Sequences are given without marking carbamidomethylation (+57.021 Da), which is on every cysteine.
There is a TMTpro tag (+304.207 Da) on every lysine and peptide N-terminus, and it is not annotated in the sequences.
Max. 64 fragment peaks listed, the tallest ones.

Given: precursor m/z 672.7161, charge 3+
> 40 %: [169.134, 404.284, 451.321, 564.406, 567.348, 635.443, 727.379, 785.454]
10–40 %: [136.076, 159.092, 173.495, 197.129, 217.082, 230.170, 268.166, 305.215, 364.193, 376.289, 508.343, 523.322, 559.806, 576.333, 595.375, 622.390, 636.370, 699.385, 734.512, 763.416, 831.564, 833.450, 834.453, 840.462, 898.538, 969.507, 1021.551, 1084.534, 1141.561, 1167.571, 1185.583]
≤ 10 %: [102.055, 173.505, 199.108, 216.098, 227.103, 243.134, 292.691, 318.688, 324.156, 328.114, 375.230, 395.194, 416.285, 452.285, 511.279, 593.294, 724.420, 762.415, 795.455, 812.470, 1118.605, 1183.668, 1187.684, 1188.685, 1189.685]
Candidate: VYCLEDTPVALK [near certain, 99%]
PTMs: only the fixed ones
Formula: C79[13C]14H152N16[15N]4O26S
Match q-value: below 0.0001
Species: Mus musculus
Observed mass: 2015.126 Da
Stretches of unproven order: none
Peak assignments: y1 (451.321) | b3 (727.379) | y3 (635.443) | y2 (564.406) | internal-PV-CO (169.134) | b2 (567.348) | b1 (404.284) | y5 (831.564) | b6 (1084.534) | b4 (840.462) | internal-PV (197.129) | immonium Y (136.076) | b5 (969.507) | internal-PVA (268.166) | y4 (734.512) | b7 (1185.583) | tag ion (305.215) | b7-H2O (1167.571) | a3 (699.385) | internal-DT (217.082) | a1 (376.289) | immonium E (102.055) | internal-LE (243.134) | y5^2+ (416.285) | internal-TP (199.108) | a4 (812.470)

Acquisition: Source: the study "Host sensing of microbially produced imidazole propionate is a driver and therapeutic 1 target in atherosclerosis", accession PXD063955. The sample under study is from Mus musculus. Protease used: trypsin. The instrument was Orbitrap Fusion, and the fragmentation method was HCD.